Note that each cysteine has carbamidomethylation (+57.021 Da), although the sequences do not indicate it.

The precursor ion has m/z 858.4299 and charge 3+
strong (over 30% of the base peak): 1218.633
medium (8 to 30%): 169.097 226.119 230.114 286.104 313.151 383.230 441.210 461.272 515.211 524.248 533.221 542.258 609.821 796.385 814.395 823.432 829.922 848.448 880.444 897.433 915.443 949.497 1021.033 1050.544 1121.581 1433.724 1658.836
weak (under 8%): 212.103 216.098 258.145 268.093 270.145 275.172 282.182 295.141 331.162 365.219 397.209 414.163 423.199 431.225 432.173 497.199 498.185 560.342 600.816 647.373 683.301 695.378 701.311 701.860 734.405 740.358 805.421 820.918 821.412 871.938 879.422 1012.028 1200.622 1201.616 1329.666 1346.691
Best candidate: DSTQTPAITPQSQPATTNSSVSVQK (99%)
Molecular formula: C106H177N31O43; Calculated monoisotopic mass: 2572.2617 Da; Error: +2.4 ppm; Matched intensity: 86%; Protein match: Carnitine O-palmitoyltransferase 2, mitochondrial (Cpt2, G3GTN3); Location: 391-415; Species: Cricetulus griseus; Stretches of unproven order: D1-Q4, P6-A7, P10-Q11, S22-V23, Q24-K25
What each peak is: y2 275.17; y4 461.27; y5 560.34; y6 647.37; y7 734.41; y8 848.45; y9 949.50; y10 1050.54; y11 1121.58; y12 1218.63; y12^2+ 609.82; y13 1346.69; y14 1433.72; y16 1658.84; y16^2+ 829.92; y17^2+ 880.44; y20^2+ 1021.03; b4 432.17; b5 533.22; b7 701.31; b8 814.40; b9 915.44; y2-NH3 258.15; y12-H2O 1200.62; y12-NH3 1201.62; y12-H2O^2+ 600.82; y13-NH3 1329.67; y16-H2O^2+ 820.92; y16-NH3^2+ 821.41; y17-NH3^2+ 871.94; y20-H2O^2+ 1012.03; b3-H2O 286.10; b4-H2O 414.16; b5-H2O 515.21; b7-H2O 683.30; b8-H2O 796.39; b9-H2O 897.43; int(PA) 169.10; int(TQ-H2O) 212.10; int(QS) 216.10; int(PQ) 226.12; int(TQ) 230.11; int(TPA) 270.15; int(PAI) 282.18; int(PQS-H2O) 295.14; int(PQS) 313.15; int(TQT) 331.16; int(TPAI) 383.23; int(PQSQ) 441.21

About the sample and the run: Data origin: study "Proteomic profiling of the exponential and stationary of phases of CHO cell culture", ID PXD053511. Derived from Cricetulus griseus. Sample details: strain: CHO-K1GS (non-antibody producing); material: cell pellet; medium: CD FortiCHO with 4 mM L-glutamine; treatment: cycloheximide before harvest; dose: 100 µg/ml for 5 min; time: 96 h (exponential phase). The protease used was trypsin. These are HCD spectra acquired on Orbitrap Eclipse.